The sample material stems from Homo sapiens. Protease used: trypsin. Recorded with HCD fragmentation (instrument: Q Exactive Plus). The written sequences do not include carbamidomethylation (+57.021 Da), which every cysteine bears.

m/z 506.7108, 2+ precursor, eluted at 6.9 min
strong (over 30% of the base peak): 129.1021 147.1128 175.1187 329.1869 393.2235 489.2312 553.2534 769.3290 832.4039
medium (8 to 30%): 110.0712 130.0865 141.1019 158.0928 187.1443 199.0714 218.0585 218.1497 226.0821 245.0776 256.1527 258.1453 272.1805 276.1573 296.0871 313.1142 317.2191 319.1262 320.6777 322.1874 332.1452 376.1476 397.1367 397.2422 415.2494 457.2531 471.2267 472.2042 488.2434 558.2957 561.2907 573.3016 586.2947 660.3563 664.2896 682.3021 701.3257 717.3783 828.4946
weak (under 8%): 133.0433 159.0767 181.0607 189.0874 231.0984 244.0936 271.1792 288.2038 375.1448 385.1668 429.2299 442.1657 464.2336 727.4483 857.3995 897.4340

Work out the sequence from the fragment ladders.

Neutral precursor mass: 1011.407 Da, from m/z 506.7108 at charge 2+.

y ladder (C-terminus first), start = water + proton (19.018):
y1 175.1187: +156.1009 = R
y2 322.1874: +147.0687 = F
y3 393.2235: +71.0361 = A
y4 553.2534: +160.0299 = C(+57.02)
y5 682.3021: +129.0487 = E
y6 769.3290: +87.0269 = S
The last y ion falls 243.09 short of MH+, which corresponds to maybe D + Q, or E + N, or G + W; order not shown

What the steps support is [gap 243.09]SECAFR; they leave the rest open.

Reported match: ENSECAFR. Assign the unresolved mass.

243.09: EN, 243.086 by calculation
Peptide mass: 1011.408 Da (calculated).

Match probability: 99%
Peak assignments: {"y_1": 175.1187, "y_2": 322.1874, "y_3": 393.2235, "y_4": 553.2534, "y_5": 682.3021, "y_6": 769.3290, "y_6 2+": 385.1668, "b_2": 244.0936, "y_1-NH3": 158.0928, "y_5-H2O": 664.2896, "b_2-H2O": 226.0821, "b_3-H2O": 313.1142, "C(cam) immonium": 133.0433}